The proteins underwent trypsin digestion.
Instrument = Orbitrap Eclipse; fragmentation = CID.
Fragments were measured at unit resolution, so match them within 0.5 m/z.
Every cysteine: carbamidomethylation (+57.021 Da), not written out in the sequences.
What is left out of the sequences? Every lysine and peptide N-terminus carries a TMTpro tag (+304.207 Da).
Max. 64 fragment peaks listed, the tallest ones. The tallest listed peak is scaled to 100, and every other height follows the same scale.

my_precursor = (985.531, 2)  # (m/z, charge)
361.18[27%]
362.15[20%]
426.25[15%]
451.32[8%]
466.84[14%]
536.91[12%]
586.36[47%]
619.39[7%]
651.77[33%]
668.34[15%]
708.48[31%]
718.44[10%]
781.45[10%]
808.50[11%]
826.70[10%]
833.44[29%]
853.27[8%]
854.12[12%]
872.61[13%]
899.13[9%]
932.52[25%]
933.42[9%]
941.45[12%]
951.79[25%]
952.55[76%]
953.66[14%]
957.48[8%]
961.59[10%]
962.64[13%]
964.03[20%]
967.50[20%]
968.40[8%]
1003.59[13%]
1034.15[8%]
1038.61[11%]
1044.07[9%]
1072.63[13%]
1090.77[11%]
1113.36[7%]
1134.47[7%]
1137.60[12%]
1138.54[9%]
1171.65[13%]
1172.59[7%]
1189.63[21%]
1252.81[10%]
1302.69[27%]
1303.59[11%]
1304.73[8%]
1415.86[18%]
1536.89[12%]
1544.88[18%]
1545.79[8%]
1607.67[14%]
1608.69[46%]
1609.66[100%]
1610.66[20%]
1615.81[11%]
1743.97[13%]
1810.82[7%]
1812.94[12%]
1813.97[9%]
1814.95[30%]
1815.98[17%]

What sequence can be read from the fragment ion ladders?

The neutral mass is 1969.047 Da for the 2+ precursor at m/z 985.531.

y-ion ladder, read starting at the C-terminus, from H2O plus a proton (19.018):
y(n) 426.25: +407.23 = residues left unassigned
y(n) 668.34: +242.09 = a gap that may be E + L/I, or N + Q (this step gives no order)
y(n) 781.45: +113.11 = L/I
y(n) 967.50: +186.05 = a gap that may be W, or A + D, or E + G, or S + V (this step gives no order)
y(n) 1038.61: +71.11 = A
y(n) 1137.60: +98.99 = V
y(n) 1536.89: +399.29 = residues left unassigned
How far from the last y ion to MH+? 433.16 = E with the terminal +304.21

b ions read from the N-terminal end; the starting point is a proton (1.007):
b(n) 619.39: +618.38 = a gap that may be Q + W, after taking off the terminal +304.21 (this step gives no order)
b(n) 718.44: +99.05 = V
b(n) 833.44: +115.00 = D
b(n) 932.52: +99.08 = V
b(n) 1003.59: +71.07 = A
b(n) 1189.63: +186.04 = a gap that may be W, or A + D, or E + G, or S + V (this step gives no order)
b(n) 1302.69: +113.06 = L/I
b(n) 1415.86: +113.17 = L/I
b(n) 1544.88: +129.02 = E
b(n) 1615.81: +70.93 = A
b(n) 1743.97: +128.16 = a gap that may be Q, or A + G (this step gives no order)
b(n) 1814.95: +70.98 = A
From the last b ion up to MH+ less water: 137.09 = H

Joining the ladders at b 619.39 and y 1536.89: 185.22 = a gap that may be A + N, or G + Q (this step gives no order)

Sequence with mass gaps: E[185.22 Da]VDVA[186.04 Da]LLEA[128.16 Da]AH. L = Leu or Ile.

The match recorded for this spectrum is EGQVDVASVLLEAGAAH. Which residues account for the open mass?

185.22 Da is GQ, whose residues add up to 185.080.
186.04 Da is SV, whose residues add up to 186.100.
128.16 Da is GA, whose residues add up to 128.059.
Calculated mass 1969.044 Da; observed 1969.047 Da.

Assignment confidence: 99%
Matched peaks: y5 (426.25), y7 (668.34), y8 (781.45), y10 (967.50), y11 (1038.61), y12 (1137.60), y16 (1536.89), b3 (619.39), b4 (718.44), b5 (833.44), b6 (932.52), b7 (1003.59), b9 (1189.63), b10 (1302.69), b11 (1415.86), b12 (1544.88), b13 (1615.81), b15 (1743.97), b16 (1814.95), b8-H2O (1072.63), b9-H2O (1171.65), b6 13C (933.42), y10 13C (968.40), y12 13C (1138.54), b10 13C (1303.59), b12 13C (1545.79), b16 13C (1815.98)